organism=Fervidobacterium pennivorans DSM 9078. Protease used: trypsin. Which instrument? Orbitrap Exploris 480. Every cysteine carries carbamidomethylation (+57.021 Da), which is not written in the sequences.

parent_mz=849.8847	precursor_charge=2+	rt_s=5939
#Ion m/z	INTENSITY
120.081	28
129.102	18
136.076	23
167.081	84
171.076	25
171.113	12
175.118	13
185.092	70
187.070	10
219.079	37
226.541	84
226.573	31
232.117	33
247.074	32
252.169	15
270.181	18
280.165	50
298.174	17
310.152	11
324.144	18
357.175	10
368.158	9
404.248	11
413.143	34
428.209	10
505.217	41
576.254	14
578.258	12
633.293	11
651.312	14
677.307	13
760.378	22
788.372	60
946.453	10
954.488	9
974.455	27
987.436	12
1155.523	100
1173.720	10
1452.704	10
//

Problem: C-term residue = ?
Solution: Tyrosine, i.e. Y.

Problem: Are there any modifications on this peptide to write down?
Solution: No modification to report.

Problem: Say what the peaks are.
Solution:
368.158,y2 +WY
505.217,y3 +H
576.254,y4 +A
677.307,y5 +T
987.436,y7 +FY
1155.523,y9 +PA
578.258,y9++
1452.704,y12 +PSI
247.074,b2 +DM
413.143,b4-H2O
219.079,a2
280.165,internal-PSI-H2O
298.174,internal-PSI
310.152,internal-TAH
651.312,internal-PAFYTA
120.081,imm. F
136.076,imm. Y

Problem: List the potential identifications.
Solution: DMPSIPAFYTAHWY
Posterior probability: 99%

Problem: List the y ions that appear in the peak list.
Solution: y2, y3, y4, y5, y7, y9 and y12.

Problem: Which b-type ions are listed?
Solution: b2.

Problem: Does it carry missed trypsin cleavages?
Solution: No missed sites.